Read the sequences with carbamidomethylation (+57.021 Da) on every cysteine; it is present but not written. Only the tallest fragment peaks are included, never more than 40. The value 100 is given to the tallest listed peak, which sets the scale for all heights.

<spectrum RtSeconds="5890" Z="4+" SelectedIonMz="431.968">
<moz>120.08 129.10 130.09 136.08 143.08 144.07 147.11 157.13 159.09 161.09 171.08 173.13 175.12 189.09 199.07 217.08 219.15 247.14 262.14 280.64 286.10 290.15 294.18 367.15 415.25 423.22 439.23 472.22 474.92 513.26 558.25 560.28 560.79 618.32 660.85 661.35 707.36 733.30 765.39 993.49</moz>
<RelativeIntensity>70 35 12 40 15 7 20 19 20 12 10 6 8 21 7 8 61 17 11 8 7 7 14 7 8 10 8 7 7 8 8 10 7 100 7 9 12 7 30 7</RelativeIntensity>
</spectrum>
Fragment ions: 120.08: imm. F; 129.10: y1-H2O; 130.09: y1-NH3; 147.11: y1; 161.09: a2; 171.08: b2-H2O; 189.09: b2; 280.64: y4²⁺; 286.10: b3-H2O; 294.18: y2; 423.22: y3; 439.23: y7²⁺; 560.28: y4; 560.79: y9²⁺; 660.85: y11²⁺; 661.35: y11²⁺ M+1
Candidates:
#1 STDTSLKDGLFHEFK (firm, 99%)
Molecular formula: C77H117N19O26; Calculated monoisotopic mass: 1723.8417 Da; Intensity explained: 38%; Residues whose order the peaks leave open: S1-T2, D3-T4, S5-L6, K7-D8, G9-F11

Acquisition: The material is from Homo sapiens. Recorded for this sample: strain: K562; treatment: none (nuclear proteome); extract: nuclear extract, FASP digest; method: label-free, SAX fractionation; fraction: SAX pH 6. Digestion was done with trypsin. Fragmentation was done with HCD.